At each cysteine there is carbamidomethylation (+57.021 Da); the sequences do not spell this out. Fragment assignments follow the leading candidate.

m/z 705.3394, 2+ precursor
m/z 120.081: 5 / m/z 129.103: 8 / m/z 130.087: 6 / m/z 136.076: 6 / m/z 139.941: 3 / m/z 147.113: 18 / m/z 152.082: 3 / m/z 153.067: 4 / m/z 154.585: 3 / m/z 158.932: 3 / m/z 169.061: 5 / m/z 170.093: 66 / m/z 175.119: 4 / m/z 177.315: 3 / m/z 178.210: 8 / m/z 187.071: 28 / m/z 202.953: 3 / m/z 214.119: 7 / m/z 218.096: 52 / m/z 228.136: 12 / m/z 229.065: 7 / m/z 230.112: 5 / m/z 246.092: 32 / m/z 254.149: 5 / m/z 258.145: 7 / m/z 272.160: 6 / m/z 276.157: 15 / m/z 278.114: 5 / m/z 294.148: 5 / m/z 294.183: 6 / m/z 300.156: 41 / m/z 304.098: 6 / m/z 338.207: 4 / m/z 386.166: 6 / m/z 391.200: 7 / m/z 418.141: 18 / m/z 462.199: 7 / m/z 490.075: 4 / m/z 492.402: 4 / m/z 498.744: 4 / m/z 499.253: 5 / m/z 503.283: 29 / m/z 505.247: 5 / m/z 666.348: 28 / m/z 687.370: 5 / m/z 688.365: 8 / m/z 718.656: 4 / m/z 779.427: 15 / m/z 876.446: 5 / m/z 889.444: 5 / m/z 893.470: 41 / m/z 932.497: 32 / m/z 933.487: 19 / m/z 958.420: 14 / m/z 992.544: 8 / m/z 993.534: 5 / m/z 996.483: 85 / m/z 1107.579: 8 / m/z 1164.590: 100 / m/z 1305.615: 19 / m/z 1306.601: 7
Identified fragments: 129.103 -> y1-H2O+; 130.087 -> y1-NH3+; 136.076 -> Y immonium; 147.113 -> y1+; 214.119 -> int(VN); 218.096 -> a2+; 228.136 -> int(NL); 229.065 -> b2-NH3+; 246.092 -> b2+; 258.145 -> y2-H2O+; 276.157 -> y2+; 278.114 -> int(YN); 304.098 -> int(MGD); 386.166 -> int(GDVN); 391.200 -> int(NLY); 418.141 -> b4+; 503.283 -> y4+; 666.348 -> y5+; 779.427 -> y6+; 876.446 -> y7-NH3+; 893.470 -> y7+; 992.544 -> y8+; 1107.579 -> y9+; 1164.590 -> y10+
First choice: NMGDVNLYNIEK
Estimated confidence: 99%
Close rivals: none in contention
Modifications: none
Calculated monoisotopic mass: 1408.6657 Da
Precursor error: -1.0 ppm
Matched intensity: 50%
Bond coverage: 9 of 11
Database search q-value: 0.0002
Source protein: tRNA (guanosine(18)-2'-O)-methyltransferase TARBP1 (LOC113497721, A0A7E5VXZ8)
Order taken from the database: N1-M2, N9-I10

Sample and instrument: Species listed for the study: Spodoptera frugiperda and Trichoplusia ni. Recorded for this sample: strain: High Five; material: cells; extract: tryptic peptides, high pH reversed-phase prefractionated; method: MaxQuant Andromeda peak list, HCD FTMS. Enzymatic digestion was performed using trypsin. Peaks come from MaxQuant's processed lists, in which most multiply charged fragments are given as 1+.